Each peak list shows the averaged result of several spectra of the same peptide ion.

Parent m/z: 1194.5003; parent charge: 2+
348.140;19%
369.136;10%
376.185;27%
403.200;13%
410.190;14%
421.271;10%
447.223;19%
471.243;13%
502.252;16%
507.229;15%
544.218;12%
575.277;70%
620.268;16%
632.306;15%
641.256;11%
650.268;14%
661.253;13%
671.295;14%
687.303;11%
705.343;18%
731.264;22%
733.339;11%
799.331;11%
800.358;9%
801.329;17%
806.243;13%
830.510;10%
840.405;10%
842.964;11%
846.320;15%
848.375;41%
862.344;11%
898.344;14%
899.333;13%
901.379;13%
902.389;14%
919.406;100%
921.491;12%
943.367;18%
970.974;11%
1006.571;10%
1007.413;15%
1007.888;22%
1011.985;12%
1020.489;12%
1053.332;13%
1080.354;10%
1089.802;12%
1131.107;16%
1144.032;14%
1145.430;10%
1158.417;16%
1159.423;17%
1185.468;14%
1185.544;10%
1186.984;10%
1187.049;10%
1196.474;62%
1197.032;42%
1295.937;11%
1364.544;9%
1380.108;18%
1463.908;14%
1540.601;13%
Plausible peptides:
* DFLAGAGTDAPDVDDEEYMNSR (confidence 90%)
Elemental formula: C99H146N26O41S
Cleavages seen: 10 of 21
Explained peaks:
348.140;19% n/a
369.136;10% n/a
376.185;27% b3
403.200;13% n/a
410.190;14% n/a
421.271;10% n/a
447.223;19% b4
471.243;13% n/a
502.252;16% n/a
507.229;15% y4
544.218;12% n/a
575.277;70% b6
620.268;16% n/a
632.306;15% b7
641.256;11% n/a
650.268;14% n/a
661.253;13% n/a
671.295;14% n/a
687.303;11% n/a
705.343;18% a8
731.264;22% n/a
733.339;11% b8
799.331;11% y6
800.358;9% n/a
801.329;17% n/a
806.243;13% n/a
830.510;10% n/a
840.405;10% n/a
842.964;11% n/a
846.320;15% n/a
848.375;41% b9
862.344;11% n/a
898.344;14% y16-H2O^2
899.333;13% n/a
901.379;13% b10-H2O
902.389;14% b10-H2O isotope
919.406;100% b10
921.491;12% n/a
943.367;18% n/a
970.974;11% n/a
1006.571;10% n/a
1007.413;15% n/a
1007.888;22% n/a
1011.985;12% n/a
1020.489;12% n/a
1053.332;13% n/a
1080.354;10% n/a
1089.802;12% n/a
1131.107;16% n/a
1144.032;14% n/a
1145.430;10% n/a
1158.417;16% y9
1159.423;17% y9 isotope
1185.468;14% precursor-H2O^2
1185.544;10% n/a
1186.984;10% n/a
1187.049;10% n/a
1196.474;62% n/a
1197.032;42% n/a
1295.937;11% n/a
1364.544;9% n/a
1380.108;18% n/a
1463.908;14% n/a
1540.601;13% y13

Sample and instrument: The sample derives from Zea mays. Note that fragmentation was by CID.